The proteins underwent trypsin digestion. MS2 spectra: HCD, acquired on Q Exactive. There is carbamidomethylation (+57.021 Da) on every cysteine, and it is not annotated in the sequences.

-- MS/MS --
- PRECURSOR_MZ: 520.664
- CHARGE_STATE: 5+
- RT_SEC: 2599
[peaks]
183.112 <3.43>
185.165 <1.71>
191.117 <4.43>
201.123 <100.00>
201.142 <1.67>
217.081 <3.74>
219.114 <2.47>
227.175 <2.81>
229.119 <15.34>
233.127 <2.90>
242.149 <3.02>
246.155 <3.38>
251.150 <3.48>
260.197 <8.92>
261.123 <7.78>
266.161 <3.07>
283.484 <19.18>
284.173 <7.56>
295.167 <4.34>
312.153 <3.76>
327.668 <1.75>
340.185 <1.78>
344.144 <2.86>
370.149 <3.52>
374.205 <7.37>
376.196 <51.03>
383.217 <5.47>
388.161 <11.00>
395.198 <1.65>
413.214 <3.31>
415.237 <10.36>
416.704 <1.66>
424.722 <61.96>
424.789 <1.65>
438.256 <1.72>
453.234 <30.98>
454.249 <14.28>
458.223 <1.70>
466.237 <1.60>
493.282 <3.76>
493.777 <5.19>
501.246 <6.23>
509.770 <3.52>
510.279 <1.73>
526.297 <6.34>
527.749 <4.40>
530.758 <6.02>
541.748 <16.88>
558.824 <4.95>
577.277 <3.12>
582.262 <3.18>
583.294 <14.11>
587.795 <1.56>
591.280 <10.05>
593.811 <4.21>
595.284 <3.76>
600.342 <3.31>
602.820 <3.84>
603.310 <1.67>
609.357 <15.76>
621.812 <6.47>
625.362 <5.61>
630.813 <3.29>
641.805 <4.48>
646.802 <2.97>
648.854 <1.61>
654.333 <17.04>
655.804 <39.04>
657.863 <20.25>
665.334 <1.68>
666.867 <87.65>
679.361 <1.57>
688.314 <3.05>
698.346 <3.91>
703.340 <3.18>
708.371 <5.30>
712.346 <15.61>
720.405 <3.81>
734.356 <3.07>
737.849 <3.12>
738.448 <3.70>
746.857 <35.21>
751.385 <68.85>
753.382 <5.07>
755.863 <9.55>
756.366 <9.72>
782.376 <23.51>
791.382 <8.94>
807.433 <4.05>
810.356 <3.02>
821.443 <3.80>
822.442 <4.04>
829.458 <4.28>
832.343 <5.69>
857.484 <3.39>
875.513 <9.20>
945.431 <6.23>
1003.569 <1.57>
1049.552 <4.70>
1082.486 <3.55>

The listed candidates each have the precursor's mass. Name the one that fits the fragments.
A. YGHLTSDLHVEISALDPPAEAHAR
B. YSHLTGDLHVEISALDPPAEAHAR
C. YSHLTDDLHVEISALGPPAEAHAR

The peptide is YSHLTDDLHVEISALGPPAEAHAR (C).

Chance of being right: 0.99
Peaks accounted for:
int IS-H2O	183.112
int IS	201.123
int TD	217.081
y4-NH3++	219.114
int DL	229.119
int ALG	242.149
y2	246.155
int HL	251.150
y8+++	283.484
y6++	327.668
y10+++	340.185
int DDL	344.144
b3-H2O	370.149
y7++	376.196
y3	383.217
b3	388.161
y8++	424.722
y9++	453.234
y4	454.249
b4	501.246
y10++	509.770
b9++	541.748
int PAEAHA	577.277
y5	583.294
b10++	591.280
b11-H2O++	646.802
y6	654.333
b11++	655.804
b12-H2O++	703.340
b12++	712.346
y7-NH3	734.356
b13-H2O++	746.857
y7	751.385
b13++	755.863
b13++ 13C	756.366
b14-H2O++	782.376
b14++	791.382
b7	832.343
b8	945.431
b9	1082.486